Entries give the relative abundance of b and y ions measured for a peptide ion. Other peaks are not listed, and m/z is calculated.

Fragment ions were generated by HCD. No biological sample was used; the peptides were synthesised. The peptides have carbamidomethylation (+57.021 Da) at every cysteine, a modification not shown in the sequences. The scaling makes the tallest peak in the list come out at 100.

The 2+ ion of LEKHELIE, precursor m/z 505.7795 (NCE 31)
148.060|58 [y1]; 243.134|19 [b2]; 261.145|28 [y2]; 319.169|6 [b5++]; 375.711|47 [b6++]; 432.253|21 [b7++];
508.288|19 [b4]; 637.330|45 [b5]; 640.330|7 [y5]; 750.414|100 [b6]; 768.425|17 [y6]; 863.499|13 [b7];
897.468|10 [y7]

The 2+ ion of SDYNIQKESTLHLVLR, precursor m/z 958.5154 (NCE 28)
175.119|24 [y1]; 203.066|3 [b2]; 288.203|19 [y2]; 366.130|19 [b3]; 387.271|28 [y3]; 480.173|78 [b4];
500.355|28 [y4]; 593.257|50 [b5]; 598.362|7 [y10++]; 637.414|44 [y5]; 662.391|16 [y11++]; 708.841|3 [b12++];
718.933|29 [y12++]; 721.315|11 [b6]; 750.498|17 [y6]; 765.383|3 [b13++]; 775.954|28 [y13++]; 814.918|3 [b14++];
851.546|20 [y7]; 857.486|100 [y14++]; 871.460|4 [b15++]; 914.999|5 [y15++]; 938.578|64 [y8]; 978.453|24 [b8];
1065.485|6 [b9]; 1067.621|93 [y9]; 1195.716|78 [y10]; 1279.616|4 [b11]; 1323.774|68 [y11]; 1416.675|6 [b12];
1436.858|10 [y12]; 1529.759|5 [b13]; 1628.828|5 [b14]; 1741.912|5 [b15]

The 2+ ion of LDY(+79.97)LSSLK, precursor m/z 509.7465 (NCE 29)
147.113|13 [y1]; 229.118|14 [b2]; 260.197|4 [y2]; 347.229|9 [y3]; 434.261|17 [y4]; 453.204|3 [y7++];
472.148|19 [b3]; 547.345|13 [y5]; 585.232|5 [b4]; 672.264|2 [b5]; 759.296|2 [b6]; 790.375|44 [y6];
905.402|100 [y7]

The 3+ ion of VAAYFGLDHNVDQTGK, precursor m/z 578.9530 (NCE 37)
147.113|20 [y1]; 171.113|100 [b2]; 204.134|39 [y2]; 242.150|23 [b3]; 305.182|32 [y3]; 405.213|1 [b4];
449.723|14 [y8++]; 507.236|10 [y9++]; 548.267|20 [y5]; 563.778|4 [y10++]; 592.289|26 [y11++]; 647.336|12 [y6];
665.823|26 [y12++]; 747.355|8 [y13++]; 761.379|20 [y7]; 766.362|1 [b14++]; 782.873|7 [y14++]; 818.392|2 [y15++];
898.438|25 [y8]; 1013.465|12 [y9]; 1088.516|1 [b10]; 1126.549|3 [y10]; 1183.570|14 [y11]; 1330.639|5 [y12]

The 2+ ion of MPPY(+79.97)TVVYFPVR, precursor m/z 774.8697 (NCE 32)
175.119|3 [y1]; 229.101|5 [b2]; 326.153|3 [b3]; 371.240|6 [y3]; 518.309|5 [y4]; 660.823|22 [y10++];
681.372|9 [y5]; 709.349|100 [y11++]; 780.440|6 [y6]; 868.367|1 [b7]; 879.509|5 [y7]; 980.556|7 [y8];
1223.586|4 [y9]; 1320.639|34 [y10]; 1417.692|2 [y11]

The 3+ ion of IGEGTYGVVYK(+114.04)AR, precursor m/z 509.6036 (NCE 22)
171.113|14 [b2]; 175.119|5 [y1]; 244.651|3 [y3++]; 246.156|14 [y2]; 300.155|5 [b3]; 326.182|25 [y4++];
375.716|41 [y5++]; 425.251|2 [y6++]; 453.761|4 [y7++]; 458.225|2 [b5]; 488.294|28 [y3]; 535.293|5 [y8++];
585.817|3 [y9++]; 614.328|15 [y10++]; 621.288|2 [b6]; 641.327|1 [b11++]; 651.357|100 [y4]; 678.309|24 [b7];
678.849|27 [y11++]; 707.360|93 [y12++]; 750.426|50 [y5]; 777.378|46 [b8]; 849.494|4 [y6]; 876.446|14 [b9];
906.516|12 [y7]; 1069.579|4 [y8]

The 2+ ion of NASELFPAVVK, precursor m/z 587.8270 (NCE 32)
147.113|12 [y1]; 186.087|79 [b2]; 246.181|18 [y2]; 257.173|1 [y5++]; 273.119|10 [b3]; 330.708|1 [y6++];
345.250|10 [y3]; 387.250|4 [y7++]; 402.162|9 [b4]; 416.287|4 [y4]; 513.340|100 [y5]; 515.246|3 [b5];
530.805|1 [y10++]; 660.408|69 [y6]; 662.314|2 [b6]; 902.535|33 [y8]; 989.567|77 [y9]; 1060.604|3 [y10]

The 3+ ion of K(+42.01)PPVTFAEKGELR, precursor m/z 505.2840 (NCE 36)
175.119|14 [y1]; 268.166|9 [b2]; 288.203|36 [y2]; 301.685|3 [y5++]; 365.218|2 [b3]; 366.206|1 [y6++];
401.725|7 [y7++]; 417.246|6 [y3]; 464.287|5 [b4]; 474.267|49 [y4]; 475.259|13 [y8++]; 525.783|43 [y9++];
565.334|4 [b5]; 575.317|17 [y10++]; 602.362|39 [y5]; 623.843|100 [y11++]; 672.370|76 [y12++]; 712.403|5 [b6];
731.405|27 [y6]; 802.442|47 [y7]; 949.510|38 [y8]; 1050.558|83 [y9]; 1149.626|20 [y10]; 1246.679|13 [y11]

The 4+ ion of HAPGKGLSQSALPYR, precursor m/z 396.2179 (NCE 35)
175.119|33 [y1]; 209.103|59 [b2]; 218.121|19 [y3++]; 331.193|4 [b7++]; 338.182|19 [y2]; 363.178|3 [b4];
374.709|5 [b8++]; 435.235|100 [y3]; 438.738|3 [b9++]; 482.254|3 [b10++]; 491.272|1 [b5]; 548.319|12 [y4];
619.356|3 [y5]; 661.378|1 [b7]; 706.388|1 [y6]

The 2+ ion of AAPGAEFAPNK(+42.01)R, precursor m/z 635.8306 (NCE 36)
143.081|4 [b2]; 175.119|12 [y1]; 240.134|1 [b3]; 297.156|5 [b4]; 345.224|3 [y2]; 368.193|2 [b5];
459.267|3 [y3]; 556.320|100 [y4]; 564.793|20 [y10++]; 600.312|1 [y11++]; 627.357|70 [y5]; 774.426|79 [y6];
903.468|43 [y7]; 974.505|29 [y8]; 1031.527|67 [y9]; 1128.580|12 [y10]